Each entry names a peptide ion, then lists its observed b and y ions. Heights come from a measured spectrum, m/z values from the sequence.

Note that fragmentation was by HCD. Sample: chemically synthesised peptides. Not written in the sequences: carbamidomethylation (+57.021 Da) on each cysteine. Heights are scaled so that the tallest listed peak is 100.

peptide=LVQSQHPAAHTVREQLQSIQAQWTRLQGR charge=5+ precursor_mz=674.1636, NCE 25
(175.119 2) y1, (213.160 69) b2
(341.218 16) b3, (535.281 3) b10(2+)
(556.309 3) b5, (558.307 3) y9(2+)
(622.336 10) y10(2+), (642.010 3) b17(3+)
(693.368 7) b6, (722.394 9) y12(2+)
(766.752 11) y19(3+), (786.424 17) y13(2+)
(790.421 100) b7, (892.148 22) y23(3+)

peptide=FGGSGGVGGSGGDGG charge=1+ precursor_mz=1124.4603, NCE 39
(133.061 28) y2, (205.097 44) b2
(248.088 100) y3, (262.119 41) b3
(305.109 48) y4, (362.131 37) y5
(449.163 26) y6, (563.206 24) y8

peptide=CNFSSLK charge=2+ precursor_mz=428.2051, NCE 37
(147.113 100) y1, (260.197 52) y2
(275.081 29) b2, (347.229 37) y3
(422.149 9) b3, (434.261 45) y4
(581.329 23) y5, (695.372 10) y6

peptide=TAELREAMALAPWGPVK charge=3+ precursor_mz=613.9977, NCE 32
(147.113 14) y1, (173.092 16) b2
(302.135 3) b3, (342.197 35) y6(2+)
(343.234 10) y3, (377.716 4) y7(2+)
(386.203 7) b7(2+), (400.255 32) y4
(451.724 5) b8(2+), (487.242 8) b9(2+)
(543.784 1) b10(2+), (571.320 3) b5
(586.335 18) y5, (683.388 100) y6
(700.362 4) b6, (754.425 35) y7
(769.929 5) y14(2+), (771.400 20) b7
(834.451 24) y15(2+), (867.509 13) y8
(869.969 6) y16(2+), (902.440 21) b8
(938.546 10) y9, (973.477 62) b9
(1069.586 2) y10, (1086.561 13) b10
(1157.598 10) b11

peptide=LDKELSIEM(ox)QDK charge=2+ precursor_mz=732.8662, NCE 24
(147.113 11) y1, (229.118 3) b2
(262.140 7) y2, (357.213 19) b3
(390.198 6) y3, (486.256 45) b4
(537.234 17) y4, (599.340 49) b5
(618.811 100) y10(2+), (666.276 35) y5
(676.324 30) y11(2+), (686.372 17) b6
(779.360 26) y6, (799.456 21) b7
(866.392 86) y7, (928.499 9) b8
(979.477 54) y8, (1075.534 2) b9
(1108.519 44) y9, (1203.593 2) b10
(1236.614 3) y10, (1318.620 12) b11

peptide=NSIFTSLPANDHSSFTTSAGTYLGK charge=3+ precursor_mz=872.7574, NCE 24
(202.082 17) b2, (315.166 38) b3
(638.351 3) y6, (763.398 3) b7
(843.392 4) y16(2+), (927.437 86) y18(2+)
(983.979 16) y19(2+), (1027.495 30) y20(2+)
(1068.995 5) b21(2+), (1078.019 46) y21(2+)
(1151.553 100) y22(2+), (1208.095 9) y23(2+)
(1319.648 3) y13, (1456.707 4) y14
(1853.866 4) y18

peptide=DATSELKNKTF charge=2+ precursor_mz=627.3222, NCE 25
(166.086 8) y1, (187.071 14) b2
(267.134 40) y2, (288.119 16) b3
(375.151 2) b4, (395.229 5) y3
(483.766 17) y8(2+), (494.259 10) b9(2+)
(504.194 8) b5, (509.272 10) y4
(534.290 47) y9(2+), (544.783 100) b10(2+)
(569.809 21) y10(2+), (617.278 9) b6
(637.367 17) y5, (745.373 2) b7
(750.451 16) y6, (859.416 7) b8
(879.493 10) y7, (966.525 18) y8
(987.511 34) b9, (1067.573 7) y9
(1088.558 2) b10